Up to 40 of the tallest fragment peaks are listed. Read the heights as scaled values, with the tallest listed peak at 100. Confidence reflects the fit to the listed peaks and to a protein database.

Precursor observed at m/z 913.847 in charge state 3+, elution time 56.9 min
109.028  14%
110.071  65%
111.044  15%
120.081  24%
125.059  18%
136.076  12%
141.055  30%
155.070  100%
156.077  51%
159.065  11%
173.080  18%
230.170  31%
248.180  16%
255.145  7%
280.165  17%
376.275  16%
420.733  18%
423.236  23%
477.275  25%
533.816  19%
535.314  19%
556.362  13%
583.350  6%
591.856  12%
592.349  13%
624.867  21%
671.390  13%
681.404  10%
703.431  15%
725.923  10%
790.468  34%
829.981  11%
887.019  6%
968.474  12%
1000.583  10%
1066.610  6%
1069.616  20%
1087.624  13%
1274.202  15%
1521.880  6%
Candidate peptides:
  [TMT6plex]-LLSHC[Carbamidomethyl]LLVTLAAHLPAEFTPAVH (99%)
Formula: C124[13C]4H204N31[15N]O32S | Bond coverage: 10 of 22 | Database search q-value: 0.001 | Protein's organism: Homo sapiens | Observed mass: 2738.519 Da
Annotated peaks:
109.028  14% <unknown>
110.071  65% <imm. H>
111.044  15% <unknown>
120.081  24% <imm. F>
125.059  18% <unknown>
136.076  12% <unknown>
141.055  30% <unknown>
155.070  100% <unknown>
156.077  51% <y1>
159.065  11% <unknown>
173.080  18% <unknown>
230.170  31% <whole tag>
248.180  16% <unknown>
255.145  7% <y2>
280.165  17% <unknown>
376.275  16% <unknown>
420.733  18% <b5(2+)>
423.236  23% <y4>
477.275  25% <b6(2+)>
533.816  19% <b7(2+)>
535.314  19% <unknown>
556.362  13% <unknown>
583.350  6% <b8(2+)>
591.856  12% <unknown>
592.349  13% <unknown>
624.867  21% <b9-H2O(2+)>
671.390  13% <unknown>
681.404  10% <b10-H2O(2+)>
703.431  15% <unknown>
725.923  10% <unknown>
790.468  34% <unknown>
829.981  11% <b13(2+)>
887.019  6% <unknown>
968.474  12% <y9>
1000.583  10% <unknown>
1066.610  6% <unknown>
1069.616  20% <unknown>
1087.624  13% <unknown>
1274.202  15% <unknown>
1521.880  6% <b12>

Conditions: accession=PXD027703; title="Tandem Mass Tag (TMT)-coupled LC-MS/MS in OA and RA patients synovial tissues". Taxonomy: Homo sapiens. Recorded for this sample: run type: fraction series; material: synovial tissue; mixed groups: rheumatoid arthritis pools and osteoarthritis pools; extract: high pH reversed-phase peptide fraction. Digest: trypsin. The measurements used Q Exactive as the mass spectrometer and HCD for fragmentation.